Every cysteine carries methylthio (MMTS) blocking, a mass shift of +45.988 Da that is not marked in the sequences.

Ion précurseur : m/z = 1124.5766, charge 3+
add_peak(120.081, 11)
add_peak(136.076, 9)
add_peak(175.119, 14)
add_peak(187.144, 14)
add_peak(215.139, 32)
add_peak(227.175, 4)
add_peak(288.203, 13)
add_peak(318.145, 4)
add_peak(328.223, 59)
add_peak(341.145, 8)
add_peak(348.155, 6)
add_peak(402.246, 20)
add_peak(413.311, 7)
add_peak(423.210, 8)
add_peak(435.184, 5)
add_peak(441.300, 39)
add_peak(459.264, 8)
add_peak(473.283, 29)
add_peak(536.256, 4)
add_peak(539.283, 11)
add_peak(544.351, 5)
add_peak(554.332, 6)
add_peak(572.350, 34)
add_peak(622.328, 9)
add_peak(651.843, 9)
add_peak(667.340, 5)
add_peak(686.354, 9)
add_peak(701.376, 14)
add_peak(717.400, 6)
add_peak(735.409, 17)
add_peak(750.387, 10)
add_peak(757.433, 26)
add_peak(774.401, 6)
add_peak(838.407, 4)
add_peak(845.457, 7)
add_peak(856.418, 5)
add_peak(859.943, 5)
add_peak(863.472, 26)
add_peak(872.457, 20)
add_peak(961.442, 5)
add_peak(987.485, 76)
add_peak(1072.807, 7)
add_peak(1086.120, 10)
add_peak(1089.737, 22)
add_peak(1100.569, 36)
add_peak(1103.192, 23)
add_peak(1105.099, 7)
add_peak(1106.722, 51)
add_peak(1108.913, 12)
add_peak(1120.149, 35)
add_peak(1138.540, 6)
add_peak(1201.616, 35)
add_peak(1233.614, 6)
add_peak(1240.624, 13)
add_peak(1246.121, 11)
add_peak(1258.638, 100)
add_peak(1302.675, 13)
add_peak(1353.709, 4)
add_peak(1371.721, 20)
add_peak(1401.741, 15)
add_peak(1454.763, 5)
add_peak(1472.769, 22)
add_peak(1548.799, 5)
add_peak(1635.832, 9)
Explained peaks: imm(F) (120.081), imm(Y) (136.076), y1 (175.119), a2 (187.144), b2 (215.139), internal LL (227.175), y2 (288.203), b3 (328.223), internal PNE (341.145), y3 (402.246), y4 (473.283), internal IMYQ (536.256), internal PNEVV (539.283), a5 (544.351), b5-H2O (554.332), b5 (572.350), internal PNEVVF (686.354), b6-H2O (717.400), b6 (735.409), y7 (757.433), b7-H2O (845.457), y16-H2O++ (859.943), b7 (863.472), y8 (872.457), y9 (987.485), y10 (1100.569), y11 (1201.616), y12-H2O (1240.624), y23-H2O++ (1246.121), y12 (1258.638), b11 (1302.675), y13-H2O (1353.709), y13 (1371.721), b12 (1401.741), y14-H2O (1454.763), y14 (1472.769), b13 (1548.799), b14 (1635.832)
Match: TLLIMYQPNEVVFSTYTLGTIDDGQVANIR (confident)
Calculated mass: 3370.7119 Da
Backbone bonds with an ion: 21 of 29
Residues the ladder does not order: T1-L2, I4-M5, P8-V11, T15-Y16, G24-V26

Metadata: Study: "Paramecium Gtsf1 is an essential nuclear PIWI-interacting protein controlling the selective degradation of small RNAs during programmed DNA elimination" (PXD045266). The sample originates from Paramecium triaurelia. Sample details: strain: 51; material: whole cells; time: about 1.5 h before onset of autogamy; extract: anti-FLAG immunoprecipitation. Protease used: trypsin. Mass spectrometer used: LTQ Orbitrap Elite.